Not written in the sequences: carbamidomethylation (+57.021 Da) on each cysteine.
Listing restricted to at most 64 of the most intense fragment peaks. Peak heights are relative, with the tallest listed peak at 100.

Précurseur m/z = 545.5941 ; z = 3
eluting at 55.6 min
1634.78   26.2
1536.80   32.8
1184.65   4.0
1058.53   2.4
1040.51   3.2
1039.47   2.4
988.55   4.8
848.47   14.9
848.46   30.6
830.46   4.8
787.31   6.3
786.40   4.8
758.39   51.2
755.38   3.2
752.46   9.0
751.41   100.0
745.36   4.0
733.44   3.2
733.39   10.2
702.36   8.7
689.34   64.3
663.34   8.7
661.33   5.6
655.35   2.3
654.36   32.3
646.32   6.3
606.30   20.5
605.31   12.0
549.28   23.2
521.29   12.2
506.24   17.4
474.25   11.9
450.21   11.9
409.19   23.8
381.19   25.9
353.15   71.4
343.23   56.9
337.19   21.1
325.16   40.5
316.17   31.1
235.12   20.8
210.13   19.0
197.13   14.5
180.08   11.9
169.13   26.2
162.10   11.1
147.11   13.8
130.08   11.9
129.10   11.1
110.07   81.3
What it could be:
  SGAHPVGT(+79.97)PPSSHPVK, 0.99
PTMs: phosphorylation on T8
Molecular formula: C68H108N21O24P
Theoretical neutral mass: 1633.7614 Da
Matched intensity: 63%
Cleavages seen: 9 of 15
Annotated peaks:
147.11,y1 +K
343.23,y3 +PV
654.36,y6 +SSH
751.41,y7 +P
848.46,y8 +P
353.15,b4
450.21,b5 +P
549.28,b6 +V
606.30,b7 +G
787.31,b8 +T(+79.97)
733.39,y7-18
830.46,y8-18
506.24,y9-18(2+)
1184.65,y12-98
689.34,b8-98
786.40,b9-98
646.32,b14-98(2+)
325.16,a4
169.13,internal PV-28
197.13,internal PV
235.12,internal HP
110.07,imm. H

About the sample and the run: The study asks how abscisic acid signalling through protein phosphorylation changes during after-ripening, when barley seed dormancy is lost. Phosphoproteomes of embryos from barley grains were compared. Recorded for this sample: organism: Hordeum vulgare; material: seed embryo; extract: phosphopeptide enrichment (HAMMOC). The enzyme used for digestion was trypsin. Instrument used: TripleTOF 5600.